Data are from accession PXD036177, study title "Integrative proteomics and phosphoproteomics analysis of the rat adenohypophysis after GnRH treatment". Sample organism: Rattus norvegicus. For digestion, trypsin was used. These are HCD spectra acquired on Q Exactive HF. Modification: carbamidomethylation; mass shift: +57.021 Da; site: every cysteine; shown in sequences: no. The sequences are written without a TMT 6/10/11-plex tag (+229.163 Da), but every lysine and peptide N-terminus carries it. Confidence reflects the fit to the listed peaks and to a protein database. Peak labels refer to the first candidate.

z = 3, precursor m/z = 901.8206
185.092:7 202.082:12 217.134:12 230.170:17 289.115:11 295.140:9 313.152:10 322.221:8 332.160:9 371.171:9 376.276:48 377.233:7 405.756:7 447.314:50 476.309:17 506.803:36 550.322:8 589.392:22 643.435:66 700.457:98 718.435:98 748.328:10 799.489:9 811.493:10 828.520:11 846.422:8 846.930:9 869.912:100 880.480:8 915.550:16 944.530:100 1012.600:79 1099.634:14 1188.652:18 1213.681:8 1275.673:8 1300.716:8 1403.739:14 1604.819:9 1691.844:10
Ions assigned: internal-SP (185.092) | internal-SN (202.082) | intact tag (230.170) | internal-SNS (289.115) | internal-PSQ-H2O (295.140) | internal-PSQ (313.152) | y4++ (322.221) | internal-PFS (332.160) | y1 (376.276) | y2 (447.314) | b2 (476.309) | y8++ (506.803) | y9++ (550.322) | b3 (589.392) | y4 (643.435) | y5 (700.457) | b4 (718.435) | y6-NH3 (811.493) | y6 (828.520) | y7 (915.550) | b6 (944.530) | y8 (1012.600) | y9 (1099.634) | b8 (1188.652) | y10 (1213.681) | b9 (1275.673) | y11 (1300.716) | b11 (1403.739) | b13 (1604.819) | b14 (1691.844)
Best match: FVLEPEPFSGASNSPSQGPVAK (almost certain)
Mods: only the fixed ones
Monoisotopic mass: 2702.4321 Da
Precursor neutral mass: 2702.440 Da
Order taken from the database: F1-V2, P5-E6, P7-F8, G10-A11, P19-V20